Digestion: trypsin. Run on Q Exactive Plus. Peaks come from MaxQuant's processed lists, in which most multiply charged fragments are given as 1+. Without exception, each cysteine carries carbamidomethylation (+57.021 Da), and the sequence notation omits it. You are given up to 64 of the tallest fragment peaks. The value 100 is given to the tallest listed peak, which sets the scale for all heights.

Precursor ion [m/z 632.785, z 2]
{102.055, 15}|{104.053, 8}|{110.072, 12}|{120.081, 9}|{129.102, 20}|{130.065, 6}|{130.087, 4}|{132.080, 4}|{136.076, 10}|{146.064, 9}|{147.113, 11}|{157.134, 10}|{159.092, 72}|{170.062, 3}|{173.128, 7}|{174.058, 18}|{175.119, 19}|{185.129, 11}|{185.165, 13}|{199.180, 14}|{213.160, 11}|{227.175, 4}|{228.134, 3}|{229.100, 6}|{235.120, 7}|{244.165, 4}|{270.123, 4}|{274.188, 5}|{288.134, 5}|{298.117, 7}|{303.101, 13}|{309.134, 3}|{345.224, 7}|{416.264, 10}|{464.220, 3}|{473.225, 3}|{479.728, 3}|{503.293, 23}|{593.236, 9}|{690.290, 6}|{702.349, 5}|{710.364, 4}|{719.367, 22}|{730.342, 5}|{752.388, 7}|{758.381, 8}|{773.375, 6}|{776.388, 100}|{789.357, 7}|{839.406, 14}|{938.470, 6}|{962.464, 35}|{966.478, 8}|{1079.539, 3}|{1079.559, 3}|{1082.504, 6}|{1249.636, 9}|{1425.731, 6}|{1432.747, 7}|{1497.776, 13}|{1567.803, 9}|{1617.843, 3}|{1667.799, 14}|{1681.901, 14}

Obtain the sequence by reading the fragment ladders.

Precursor at m/z 632.785 and 2+, hence neutral mass 1263.555 Da.

In the y series, reading runs from the C-terminus and begins at water plus a proton (19.018):
y1 175.119: +156.101 = R
y2 274.188: +99.069 = V
y3 345.224: +71.036 = A
y4 416.264: +71.040 = A
y5 503.293: +87.029 = S
y7 719.367: +216.074 = possibly D + T, or E + S (order not shown)
y8 776.388: +57.021 = G
y9 962.464: +186.076 = W
What remains between the final y ion and the whole peptide (MH+)? 302.10 = a gap, left open

The b ions, taken from the N-terminus, build up from a proton (1.007):
b1 174.058: +173.051 = M with the terminal +42.01
b2 303.101: +129.043 = E

Putting the steps together: [Acetyl]-MEWG(216.074 Da)SAAVR. This is not a full sequence.

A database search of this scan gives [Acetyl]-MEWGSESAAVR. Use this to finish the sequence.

216.074 Da is SE, whose residues add up to 216.075.
Calculated mass 1263.555 Da; observed 1263.555 Da.

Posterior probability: 0.99
Assigned peaks:
175.119	y1
274.188	y2
345.224	y3
416.264	y4
503.293	y5
719.367	y7
776.388	y8
962.464	y9
174.058	b1
303.101	b2
758.381	y8-H2O
473.225	y9-NH3++
146.064	a1
102.055	immonium E
104.053	immonium M
159.092	immonium W